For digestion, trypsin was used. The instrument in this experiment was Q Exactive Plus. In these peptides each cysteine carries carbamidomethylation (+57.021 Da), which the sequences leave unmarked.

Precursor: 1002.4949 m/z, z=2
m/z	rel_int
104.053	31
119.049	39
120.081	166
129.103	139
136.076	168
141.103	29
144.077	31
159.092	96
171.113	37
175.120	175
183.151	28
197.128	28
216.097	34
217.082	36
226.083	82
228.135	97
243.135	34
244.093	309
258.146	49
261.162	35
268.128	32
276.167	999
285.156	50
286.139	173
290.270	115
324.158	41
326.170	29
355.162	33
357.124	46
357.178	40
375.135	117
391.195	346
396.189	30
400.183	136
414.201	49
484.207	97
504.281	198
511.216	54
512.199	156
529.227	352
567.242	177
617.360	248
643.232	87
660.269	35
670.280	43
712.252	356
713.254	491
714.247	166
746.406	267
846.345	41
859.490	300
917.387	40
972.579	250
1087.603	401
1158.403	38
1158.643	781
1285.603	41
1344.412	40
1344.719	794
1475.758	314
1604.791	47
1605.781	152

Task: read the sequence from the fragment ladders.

The precursor's neutral mass is 2002.975 Da, given m/z 1002.4949 and charge 2+.

y ions in order from the C-terminus, measured from water plus a proton (19.018):
y1 175.120: +156.102 = R
y2 276.167: +101.047 = T
y3 391.195: +115.028 = D
y4 504.281: +113.086 = L/I
y5 617.360: +113.079 = L/I
y6 746.406: +129.046 = E
y7 859.490: +113.084 = L/I
y8 972.579: +113.089 = L/I
y9 1087.603: +115.024 = D
y10 1158.643: +71.040 = A
y11 1344.719: +186.076 = W
y12 1475.758: +131.039 = M
y13 1604.791: +129.033 = E
Gap from the last y ion to MH+: 399.19 = residues not identified by this step

The b-ion series, read from the N-terminus, with a start of 1.007 (one proton):
b? 286.139: +285.132 = a mass that would fit E + R, or V + W
b? 400.183: +114.044 = N
b? 529.227: +129.044 = E
b? 660.269: +131.042 = M
b? 846.345: +186.076 = W
b? 917.387: +71.042 = A

What the steps support is [285.132 Da]NEMWADLLELLDTR; they leave the rest open. L = Leu or Ile.

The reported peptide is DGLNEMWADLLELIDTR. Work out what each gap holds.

285.132 Da is DGL, whose residues add up to 285.132.
Calculated mass 2002.967 Da; observed 2002.975 Da.

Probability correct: 0.99
Assigned peaks:
175.120,y1
276.167,y2
391.195,y3
504.281,y4
617.360,y5
746.406,y6
859.490,y7
972.579,y8
1087.603,y9
1158.643,y10
1344.719,y11
1475.758,y12
1604.791,y13
286.139,b3
400.183,b4
529.227,b5
660.269,b6
846.345,b7
917.387,b8
268.128,b3-H2O
511.216,b5-H2O
512.199,b5-NH3
258.146,a3
171.113,int GL
216.097,int NE-CO
217.082,int DT
226.083,int NE-H2O
228.135,int LN
243.135,int LE
244.093,int NE
285.156,int GLN
357.124,int NEM-H2O
357.178,int LNE
375.135,int NEM
414.201,int GLNE
104.053,imm(M)
159.092,imm(W)